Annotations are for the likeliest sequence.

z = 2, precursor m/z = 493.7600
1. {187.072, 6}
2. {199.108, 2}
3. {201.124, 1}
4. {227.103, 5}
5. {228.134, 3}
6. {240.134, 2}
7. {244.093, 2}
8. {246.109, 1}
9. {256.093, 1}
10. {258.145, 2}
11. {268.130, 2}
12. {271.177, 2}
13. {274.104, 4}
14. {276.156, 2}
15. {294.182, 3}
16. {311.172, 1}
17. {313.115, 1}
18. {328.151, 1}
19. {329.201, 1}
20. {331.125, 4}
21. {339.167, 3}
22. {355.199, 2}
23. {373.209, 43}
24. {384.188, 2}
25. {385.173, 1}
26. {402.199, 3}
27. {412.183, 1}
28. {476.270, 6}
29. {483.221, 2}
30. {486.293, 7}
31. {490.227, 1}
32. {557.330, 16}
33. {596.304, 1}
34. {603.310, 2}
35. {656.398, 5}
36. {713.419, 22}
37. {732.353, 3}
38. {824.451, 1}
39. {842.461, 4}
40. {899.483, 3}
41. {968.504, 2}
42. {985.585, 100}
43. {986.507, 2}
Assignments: internal GE 187.072 | internal PE-CO 199.108 | internal PE 227.103 | internal GVA 228.134 | internal GEG 244.093 | a3 246.109 | b3-H2O 256.093 | y2-H2O 258.145 | b3 274.104 | y2 276.156 | b4-H2O 313.115 | b4 331.125 | y3-H2O 355.199 | y3 373.209 | b5-H2O 412.183 | b6-H2O 483.221 | y4 486.293 | y5 557.330 | b7-H2O 596.304 | y6 656.398 | y7 713.419 | y8-H2O 824.451 | y8 842.461 | y9 899.483 | precursor 986.507
Suggested sequence: SGEGVALPEK
Certainty: 99%
Other contenders: none found
Modifications: none
Chemical formula: C42H71N11O16
Share of listed intensity explained: 51%
Cleavages seen: 8 of 9
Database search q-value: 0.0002
Source protein: Essential nuclear protein 1 (ENP1, P38333)
Position in protein: 200-209
Neutral mass: 985.505 Da

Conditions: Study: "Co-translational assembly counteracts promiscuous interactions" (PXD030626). Sample organism: Saccharomyces cerevisiae. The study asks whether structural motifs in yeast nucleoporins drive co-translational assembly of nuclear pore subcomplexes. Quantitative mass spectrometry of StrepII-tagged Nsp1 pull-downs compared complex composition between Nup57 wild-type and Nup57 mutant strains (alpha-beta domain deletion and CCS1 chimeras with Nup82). Recorded for this sample: material: affinity pull-down eluate. The sample was digested using trypsin. Mass spectrometer: Orbitrap Fusion Lumos. Fragment peaks have been charge-reduced to 1+ wherever their charge could be determined.